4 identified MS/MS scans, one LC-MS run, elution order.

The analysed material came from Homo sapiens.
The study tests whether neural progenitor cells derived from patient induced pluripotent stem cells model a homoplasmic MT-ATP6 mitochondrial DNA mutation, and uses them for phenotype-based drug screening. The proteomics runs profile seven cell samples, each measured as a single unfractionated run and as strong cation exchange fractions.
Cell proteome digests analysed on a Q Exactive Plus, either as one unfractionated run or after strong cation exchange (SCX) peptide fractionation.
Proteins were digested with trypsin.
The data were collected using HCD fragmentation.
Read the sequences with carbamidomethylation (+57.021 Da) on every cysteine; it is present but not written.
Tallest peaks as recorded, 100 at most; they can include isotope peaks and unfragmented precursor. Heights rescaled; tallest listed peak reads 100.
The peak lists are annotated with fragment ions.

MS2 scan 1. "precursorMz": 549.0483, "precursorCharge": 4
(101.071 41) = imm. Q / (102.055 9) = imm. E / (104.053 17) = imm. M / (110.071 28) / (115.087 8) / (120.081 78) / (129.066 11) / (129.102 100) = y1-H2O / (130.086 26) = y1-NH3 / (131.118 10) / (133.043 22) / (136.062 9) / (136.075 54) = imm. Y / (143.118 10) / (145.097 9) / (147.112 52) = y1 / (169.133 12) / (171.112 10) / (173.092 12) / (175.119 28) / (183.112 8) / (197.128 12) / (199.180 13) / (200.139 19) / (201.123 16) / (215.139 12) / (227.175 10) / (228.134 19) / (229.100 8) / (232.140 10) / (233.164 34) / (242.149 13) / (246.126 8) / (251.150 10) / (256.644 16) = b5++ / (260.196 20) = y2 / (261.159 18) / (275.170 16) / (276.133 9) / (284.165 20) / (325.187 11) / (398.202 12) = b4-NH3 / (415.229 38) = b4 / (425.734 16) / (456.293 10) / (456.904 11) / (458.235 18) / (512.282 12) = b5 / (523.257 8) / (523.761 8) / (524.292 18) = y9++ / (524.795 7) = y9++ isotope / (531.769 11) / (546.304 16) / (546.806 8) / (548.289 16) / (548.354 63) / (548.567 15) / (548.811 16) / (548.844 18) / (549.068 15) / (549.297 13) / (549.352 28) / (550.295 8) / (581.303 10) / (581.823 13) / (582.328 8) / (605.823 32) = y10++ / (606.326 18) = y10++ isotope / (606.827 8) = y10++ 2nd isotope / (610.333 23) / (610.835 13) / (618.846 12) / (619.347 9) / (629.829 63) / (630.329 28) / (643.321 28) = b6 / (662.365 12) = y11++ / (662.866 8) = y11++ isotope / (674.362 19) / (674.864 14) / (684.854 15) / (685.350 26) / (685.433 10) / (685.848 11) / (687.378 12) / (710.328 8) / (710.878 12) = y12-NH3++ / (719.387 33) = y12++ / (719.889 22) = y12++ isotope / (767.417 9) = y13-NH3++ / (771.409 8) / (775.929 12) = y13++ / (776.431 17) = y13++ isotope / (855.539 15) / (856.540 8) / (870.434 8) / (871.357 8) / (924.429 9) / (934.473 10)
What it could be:
* KTGQPMINLYTDRETGKLK (99%)

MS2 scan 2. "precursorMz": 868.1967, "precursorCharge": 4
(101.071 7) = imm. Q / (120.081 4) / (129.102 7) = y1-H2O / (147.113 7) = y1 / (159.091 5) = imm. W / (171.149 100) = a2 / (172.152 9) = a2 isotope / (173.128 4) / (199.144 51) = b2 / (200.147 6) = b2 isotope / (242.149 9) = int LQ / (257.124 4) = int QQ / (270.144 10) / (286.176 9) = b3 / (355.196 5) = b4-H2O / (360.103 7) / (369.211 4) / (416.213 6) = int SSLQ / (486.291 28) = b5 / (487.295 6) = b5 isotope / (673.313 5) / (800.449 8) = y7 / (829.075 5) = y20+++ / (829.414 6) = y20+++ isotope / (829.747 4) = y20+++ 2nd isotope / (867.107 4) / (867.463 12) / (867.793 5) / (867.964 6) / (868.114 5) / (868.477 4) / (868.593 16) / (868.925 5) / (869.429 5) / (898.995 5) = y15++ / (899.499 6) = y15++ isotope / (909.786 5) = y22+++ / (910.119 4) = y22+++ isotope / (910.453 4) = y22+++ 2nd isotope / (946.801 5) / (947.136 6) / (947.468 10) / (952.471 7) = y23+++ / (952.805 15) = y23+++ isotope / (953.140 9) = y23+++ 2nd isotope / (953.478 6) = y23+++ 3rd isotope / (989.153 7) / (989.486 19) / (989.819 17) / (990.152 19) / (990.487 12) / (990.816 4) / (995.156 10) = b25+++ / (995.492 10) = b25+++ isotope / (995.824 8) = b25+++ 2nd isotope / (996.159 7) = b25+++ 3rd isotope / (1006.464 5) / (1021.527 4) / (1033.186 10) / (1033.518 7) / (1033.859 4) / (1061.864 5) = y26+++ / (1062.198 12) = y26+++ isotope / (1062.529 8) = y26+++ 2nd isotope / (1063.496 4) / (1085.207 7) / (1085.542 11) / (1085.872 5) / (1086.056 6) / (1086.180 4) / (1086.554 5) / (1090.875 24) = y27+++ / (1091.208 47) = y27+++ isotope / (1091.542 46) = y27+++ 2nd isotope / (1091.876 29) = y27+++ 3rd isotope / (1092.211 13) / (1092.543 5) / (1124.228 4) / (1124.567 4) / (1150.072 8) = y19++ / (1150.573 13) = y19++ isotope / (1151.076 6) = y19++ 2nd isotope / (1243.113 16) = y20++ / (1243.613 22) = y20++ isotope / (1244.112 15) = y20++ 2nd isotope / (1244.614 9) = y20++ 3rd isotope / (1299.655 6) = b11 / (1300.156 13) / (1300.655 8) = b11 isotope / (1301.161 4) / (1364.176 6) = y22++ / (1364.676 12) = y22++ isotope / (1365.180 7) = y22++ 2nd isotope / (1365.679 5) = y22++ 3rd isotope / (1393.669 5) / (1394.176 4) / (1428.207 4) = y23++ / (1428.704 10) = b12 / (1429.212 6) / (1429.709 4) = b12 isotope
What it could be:
* VVSSLQQEIWEEEDLNRKEIQDSQVPLEK selected as M+1 (85%)

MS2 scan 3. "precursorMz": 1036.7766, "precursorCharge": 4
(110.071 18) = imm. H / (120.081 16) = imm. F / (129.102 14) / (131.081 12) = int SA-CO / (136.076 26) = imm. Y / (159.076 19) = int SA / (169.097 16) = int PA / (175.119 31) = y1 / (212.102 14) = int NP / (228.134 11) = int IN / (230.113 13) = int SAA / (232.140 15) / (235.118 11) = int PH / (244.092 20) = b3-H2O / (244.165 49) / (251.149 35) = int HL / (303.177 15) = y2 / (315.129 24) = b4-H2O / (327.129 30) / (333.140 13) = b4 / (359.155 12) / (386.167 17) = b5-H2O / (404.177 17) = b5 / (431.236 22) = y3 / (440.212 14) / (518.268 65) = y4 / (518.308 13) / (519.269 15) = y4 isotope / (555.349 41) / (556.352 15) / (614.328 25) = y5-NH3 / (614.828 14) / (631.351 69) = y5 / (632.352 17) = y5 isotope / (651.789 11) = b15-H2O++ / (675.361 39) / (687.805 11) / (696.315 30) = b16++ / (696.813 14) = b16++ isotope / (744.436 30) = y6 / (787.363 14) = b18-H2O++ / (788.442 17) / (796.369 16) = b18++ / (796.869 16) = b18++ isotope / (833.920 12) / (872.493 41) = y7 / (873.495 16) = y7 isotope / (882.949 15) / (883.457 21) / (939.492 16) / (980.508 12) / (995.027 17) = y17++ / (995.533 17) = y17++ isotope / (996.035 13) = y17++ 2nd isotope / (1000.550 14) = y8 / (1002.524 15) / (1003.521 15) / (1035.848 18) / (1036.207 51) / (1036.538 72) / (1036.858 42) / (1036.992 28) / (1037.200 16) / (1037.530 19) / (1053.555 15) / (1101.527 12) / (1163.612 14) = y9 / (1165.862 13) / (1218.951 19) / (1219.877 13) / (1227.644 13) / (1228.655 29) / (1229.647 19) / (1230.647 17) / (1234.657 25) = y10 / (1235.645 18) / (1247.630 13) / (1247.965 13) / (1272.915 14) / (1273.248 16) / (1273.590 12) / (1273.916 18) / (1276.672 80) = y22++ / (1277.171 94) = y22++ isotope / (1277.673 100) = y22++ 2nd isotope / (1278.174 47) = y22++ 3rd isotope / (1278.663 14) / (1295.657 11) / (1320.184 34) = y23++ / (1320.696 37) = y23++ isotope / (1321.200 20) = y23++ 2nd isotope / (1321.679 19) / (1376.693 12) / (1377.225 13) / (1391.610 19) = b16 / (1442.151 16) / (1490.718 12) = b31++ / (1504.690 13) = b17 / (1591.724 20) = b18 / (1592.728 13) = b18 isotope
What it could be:
* SSSAASGSYGHLSAGALSPAFTFPHPINPVAYQQILSQQR selected as M+1 (90%)

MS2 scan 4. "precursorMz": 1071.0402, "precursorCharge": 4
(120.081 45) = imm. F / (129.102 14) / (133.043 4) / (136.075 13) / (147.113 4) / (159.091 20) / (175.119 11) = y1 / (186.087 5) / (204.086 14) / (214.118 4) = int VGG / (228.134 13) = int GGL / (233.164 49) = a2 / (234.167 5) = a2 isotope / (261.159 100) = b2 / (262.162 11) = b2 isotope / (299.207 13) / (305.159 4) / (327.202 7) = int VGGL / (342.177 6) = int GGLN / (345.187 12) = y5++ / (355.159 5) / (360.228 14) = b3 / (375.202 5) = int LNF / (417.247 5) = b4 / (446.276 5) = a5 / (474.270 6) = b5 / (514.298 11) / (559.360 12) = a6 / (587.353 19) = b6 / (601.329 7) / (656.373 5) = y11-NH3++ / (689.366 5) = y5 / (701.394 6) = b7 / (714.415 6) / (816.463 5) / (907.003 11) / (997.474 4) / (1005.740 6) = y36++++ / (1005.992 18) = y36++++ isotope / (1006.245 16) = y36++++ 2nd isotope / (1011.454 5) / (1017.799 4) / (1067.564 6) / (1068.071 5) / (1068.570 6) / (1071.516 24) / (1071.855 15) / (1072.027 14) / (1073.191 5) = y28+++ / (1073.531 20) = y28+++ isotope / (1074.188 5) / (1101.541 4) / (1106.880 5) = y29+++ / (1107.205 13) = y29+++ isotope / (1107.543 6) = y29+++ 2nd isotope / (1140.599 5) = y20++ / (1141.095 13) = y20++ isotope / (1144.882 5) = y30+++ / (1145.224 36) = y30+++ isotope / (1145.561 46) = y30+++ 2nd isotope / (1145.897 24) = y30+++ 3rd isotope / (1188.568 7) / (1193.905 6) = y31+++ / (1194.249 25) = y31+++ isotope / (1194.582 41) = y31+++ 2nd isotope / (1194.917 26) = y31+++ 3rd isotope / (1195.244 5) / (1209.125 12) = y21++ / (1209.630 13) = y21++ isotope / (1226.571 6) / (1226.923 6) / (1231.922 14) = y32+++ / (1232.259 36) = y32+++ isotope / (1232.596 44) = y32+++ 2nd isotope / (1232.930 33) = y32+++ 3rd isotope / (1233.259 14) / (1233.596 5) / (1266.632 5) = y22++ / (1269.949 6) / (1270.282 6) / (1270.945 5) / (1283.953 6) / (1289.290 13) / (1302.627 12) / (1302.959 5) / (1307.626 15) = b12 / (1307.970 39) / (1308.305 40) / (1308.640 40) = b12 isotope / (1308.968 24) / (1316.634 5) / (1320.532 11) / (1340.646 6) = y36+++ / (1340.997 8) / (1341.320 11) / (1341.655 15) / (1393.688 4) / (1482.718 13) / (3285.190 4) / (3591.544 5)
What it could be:
* LFVGGLNFNTDEQALEDHFSSFGPISEVVVVKDRETQR selected as M+1 (90%)